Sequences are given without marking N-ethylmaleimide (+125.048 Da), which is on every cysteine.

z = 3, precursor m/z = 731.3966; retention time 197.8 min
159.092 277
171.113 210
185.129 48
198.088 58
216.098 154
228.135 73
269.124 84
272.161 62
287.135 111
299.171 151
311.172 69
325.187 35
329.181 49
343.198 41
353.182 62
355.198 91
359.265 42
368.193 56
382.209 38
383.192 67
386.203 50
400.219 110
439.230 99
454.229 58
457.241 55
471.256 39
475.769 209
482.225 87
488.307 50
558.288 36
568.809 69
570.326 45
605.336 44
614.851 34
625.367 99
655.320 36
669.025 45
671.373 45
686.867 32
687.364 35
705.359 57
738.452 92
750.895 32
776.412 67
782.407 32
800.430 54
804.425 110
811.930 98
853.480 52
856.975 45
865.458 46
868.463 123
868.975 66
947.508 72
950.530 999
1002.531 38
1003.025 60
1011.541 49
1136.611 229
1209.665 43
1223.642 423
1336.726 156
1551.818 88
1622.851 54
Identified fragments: [(359.265, "y3 +LVK"), (488.307, "y4 +E"), (625.367, "y5 +H"), (738.452, "y6 +I"), (853.480, "y7 +D"), (950.530, "y8 +P"), (475.769, "y8^2"), (1136.611, "y9 +W"), (568.809, "y9^2"), (1223.642, "y10 +S"), (1336.726, "y11 +L"), (1551.818, "y13 +SQ"), (776.412, "y13^2"), (1622.851, "y14 +A"), (811.930, "y14^2"), (947.508, "y17^2 +SAI"), (1011.541, "y18^2 +Q"), (171.113, "b2 +AV"), (299.171, "b3 +Q"), (386.203, "b4 +S"), (457.241, "b5 +A"), (570.326, "b6 +I"), (1002.531, "y18-H2O^2"), (1003.025, "y18-NH3^2"), (368.193, "b4-H2O"), (439.230, "b5-H2O"), (185.129, "AI internal"), (198.088, "QS-H2O internal"), (216.098, "QS internal"), (228.135, "VQ internal"), (269.124, "QSA-H2O internal"), (272.161, "SAI internal"), (287.135, "QSA internal"), (311.172, "SQL-H2O internal"), (329.181, "SQL internal"), (343.198, "SAIA internal"), (400.219, "QSAI internal"), (705.359, "PDIHEL internal"), (159.092, "W immonium")]
Sequence: AVQSAIASQLSWPDIHELVK [0.99]
PTMs: none
Formula: C99H158N26O30
Precursor error: +1.9 ppm
Matched intensity: 78%
Bonds covered: 15 of 19
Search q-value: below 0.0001
Residues whose order the peaks leave open: A1-V2, S8-Q9, L18-K20

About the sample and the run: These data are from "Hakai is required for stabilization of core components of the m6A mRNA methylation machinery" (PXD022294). The sample analysed here came from Drosophila melanogaster. Experimental condition: strain: S2R+; material: cells; genotype: control knockdown (lacZ dsRNA). Proteins were proteolysed with trypsin. The mass spectrometer used was Q Exactive Plus, with HCD as the fragmentation method.